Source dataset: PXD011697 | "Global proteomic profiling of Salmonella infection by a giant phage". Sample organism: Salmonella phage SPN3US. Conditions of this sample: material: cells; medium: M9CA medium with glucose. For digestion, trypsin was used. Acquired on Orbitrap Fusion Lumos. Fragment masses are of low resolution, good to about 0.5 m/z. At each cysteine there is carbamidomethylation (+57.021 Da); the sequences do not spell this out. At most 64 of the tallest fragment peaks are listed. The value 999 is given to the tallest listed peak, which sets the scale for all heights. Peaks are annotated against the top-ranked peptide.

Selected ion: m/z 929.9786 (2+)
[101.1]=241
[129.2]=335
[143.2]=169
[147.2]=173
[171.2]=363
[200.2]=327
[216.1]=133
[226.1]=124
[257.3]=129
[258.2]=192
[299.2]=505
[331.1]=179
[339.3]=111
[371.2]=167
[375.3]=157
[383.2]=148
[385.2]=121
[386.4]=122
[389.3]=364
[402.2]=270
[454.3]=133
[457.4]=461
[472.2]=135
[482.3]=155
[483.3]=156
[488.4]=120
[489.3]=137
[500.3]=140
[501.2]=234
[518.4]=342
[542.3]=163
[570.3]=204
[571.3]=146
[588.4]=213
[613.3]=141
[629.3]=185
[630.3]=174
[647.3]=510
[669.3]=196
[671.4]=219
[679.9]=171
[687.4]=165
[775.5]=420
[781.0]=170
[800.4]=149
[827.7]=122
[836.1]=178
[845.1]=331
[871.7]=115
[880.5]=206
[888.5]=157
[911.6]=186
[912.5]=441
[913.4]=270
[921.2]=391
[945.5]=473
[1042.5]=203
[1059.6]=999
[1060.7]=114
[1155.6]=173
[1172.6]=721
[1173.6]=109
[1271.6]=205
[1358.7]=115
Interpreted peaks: 147.2 = y1 +K; 389.3 = y3 +NQ; 518.4 = y4 +E; 647.3 = y5 +E; 775.5 = y6 +K; 888.5 = y7 +L; 945.5 = y8 +G; 1059.6 = y9 +N; 1172.6 = y10 +I; 1271.6 = y11 +V; 1358.7 = y12 +S; 679.9 = y12^2; 781.0 = y14^2 +SD; 845.1 = y15^2 +Q; 880.5 = y16^2 +A; 171.2 = b2 +VA; 299.2 = b3 +Q; 386.4 = b4 +S; 501.2 = b5 +D; 588.4 = b6 +S; 687.4 = b7 +V; 800.4 = b8 +I; 129.2 = y1-H2O; 257.3 = y2-H2O; 258.2 = y2-NH3; 371.2 = y3-H2O; 500.3 = y4-H2O; 629.3 = y5-H2O; 1042.5 = y9-NH3; 1155.6 = y10-NH3; 836.1 = y15-H2O^2; 483.3 = b5-H2O; 570.3 = b6-H2O; 669.3 = b7-H2O; 143.2 = a2; 921.2 = p-H2O^2; 1060.7 = y9 13C; 1173.6 = y10 13C
First choice: VAQSDSVINGLKEENQK, 0.99
Modifications: none
Calculated monoisotopic mass: 1857.9432 Da
Intensity explained: 67%
Cleavages seen: 15 of 16
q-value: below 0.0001
Neutral mass: 1857.943 Da
Residues whose order the peaks leave open: N15-Q16